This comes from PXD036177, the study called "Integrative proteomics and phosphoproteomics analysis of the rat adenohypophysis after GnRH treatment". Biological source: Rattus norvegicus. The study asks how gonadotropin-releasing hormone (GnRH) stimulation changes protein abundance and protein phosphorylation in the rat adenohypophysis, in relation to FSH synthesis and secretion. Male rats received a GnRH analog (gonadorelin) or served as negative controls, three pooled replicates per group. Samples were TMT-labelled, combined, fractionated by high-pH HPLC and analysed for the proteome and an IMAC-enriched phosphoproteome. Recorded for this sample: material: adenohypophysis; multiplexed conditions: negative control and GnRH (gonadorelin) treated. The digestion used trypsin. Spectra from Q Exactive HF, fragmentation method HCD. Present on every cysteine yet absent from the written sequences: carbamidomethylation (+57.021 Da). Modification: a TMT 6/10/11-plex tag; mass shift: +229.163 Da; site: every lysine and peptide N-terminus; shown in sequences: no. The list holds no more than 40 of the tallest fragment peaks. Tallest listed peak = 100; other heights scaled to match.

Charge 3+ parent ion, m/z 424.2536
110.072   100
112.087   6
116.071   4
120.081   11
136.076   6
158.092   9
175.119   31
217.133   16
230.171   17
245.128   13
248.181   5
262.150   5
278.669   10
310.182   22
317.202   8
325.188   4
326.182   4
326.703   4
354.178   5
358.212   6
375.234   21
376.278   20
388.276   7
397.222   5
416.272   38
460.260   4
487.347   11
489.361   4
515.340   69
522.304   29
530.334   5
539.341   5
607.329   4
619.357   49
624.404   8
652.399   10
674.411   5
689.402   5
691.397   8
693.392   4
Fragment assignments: y1 +R (175.12); y2 +S (262.15); y3 +L (375.23); y4 +F (522.30); y5 +P (619.36); y5++ (310.18); b1 +S (317.20); b2 +V (416.27); b3 +V (515.34); b4 +H (652.40); b4++ (326.70); y1-NH3 (158.09); y2-NH3 (245.13); y3-NH3 (358.21); a2 (388.28); a3 (487.35); a4 (624.40); imm. H (110.07); imm. R-NH3 (112.09); imm. F (120.08); whole tag (230.17)
Hits:
  SVVHPFLSR	0.99
Monoisotopic mass: 1269.7396 Da | Measured neutral mass: 1269.739 Da